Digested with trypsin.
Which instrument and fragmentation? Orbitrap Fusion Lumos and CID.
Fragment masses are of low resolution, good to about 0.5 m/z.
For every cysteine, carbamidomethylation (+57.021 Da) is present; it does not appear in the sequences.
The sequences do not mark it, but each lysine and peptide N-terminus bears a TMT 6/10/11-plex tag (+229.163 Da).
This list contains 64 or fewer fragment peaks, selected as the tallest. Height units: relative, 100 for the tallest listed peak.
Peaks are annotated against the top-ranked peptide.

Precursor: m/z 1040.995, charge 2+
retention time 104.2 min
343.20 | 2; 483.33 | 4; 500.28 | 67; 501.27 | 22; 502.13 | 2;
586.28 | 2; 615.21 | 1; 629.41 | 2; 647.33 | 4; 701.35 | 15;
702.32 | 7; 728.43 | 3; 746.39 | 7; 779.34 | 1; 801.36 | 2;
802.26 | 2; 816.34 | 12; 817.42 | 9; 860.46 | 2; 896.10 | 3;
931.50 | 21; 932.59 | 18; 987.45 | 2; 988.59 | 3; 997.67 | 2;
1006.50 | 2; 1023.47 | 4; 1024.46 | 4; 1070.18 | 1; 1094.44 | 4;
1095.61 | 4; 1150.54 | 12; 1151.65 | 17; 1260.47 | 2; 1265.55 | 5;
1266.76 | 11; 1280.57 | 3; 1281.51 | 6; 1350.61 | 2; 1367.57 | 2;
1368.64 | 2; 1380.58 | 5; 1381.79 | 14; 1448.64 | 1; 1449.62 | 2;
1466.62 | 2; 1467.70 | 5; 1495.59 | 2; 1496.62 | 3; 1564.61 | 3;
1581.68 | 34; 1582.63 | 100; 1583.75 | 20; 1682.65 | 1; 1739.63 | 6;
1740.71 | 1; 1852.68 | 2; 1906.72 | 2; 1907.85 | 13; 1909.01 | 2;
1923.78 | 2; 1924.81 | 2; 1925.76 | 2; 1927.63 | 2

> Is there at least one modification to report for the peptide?
None to report.

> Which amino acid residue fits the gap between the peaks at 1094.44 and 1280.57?
The distance between the peaks is 186.13, which fits the residue mass of tryptophan (W), 186.08.

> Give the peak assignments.
y(4)+ (500.28), y(7)+ (801.36), y(9)+ (1150.54), y(10)+ (1265.55), y(11)+ (1380.58), b(1)+ (343.20), b(3)+ (586.28), b(4)+ (701.35), b(5)+ (816.34), b(6)+ (931.50), b(7)+ (1094.44), b(8)+ (1280.57), b(9)+ (1367.57), b(10)+ (1466.62), b(11)+ (1581.68), y(4)-NH3+ (483.33), b(10)-H2O+ (1448.64), b(11)-NH3+ (1564.61), y(4)+ 13C (501.27), b(4)+ 13C (702.32)

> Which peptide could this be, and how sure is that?
LGWDDDYWSVDPLDR
Match confidence: very strong

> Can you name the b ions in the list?
b1, b3, b4, b5, b6, b7, b8, b9, b10 and b11.

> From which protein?
Gelsolin (GSN, P06396), residues 761 to 775.

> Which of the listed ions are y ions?
y4, y7, y9, y10 and y11.

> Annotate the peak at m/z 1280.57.
The ion b(8)+ gives the peak at m/z 1280.57; it corresponds to the first 8 residues (LGWDDDYW), charge 1+.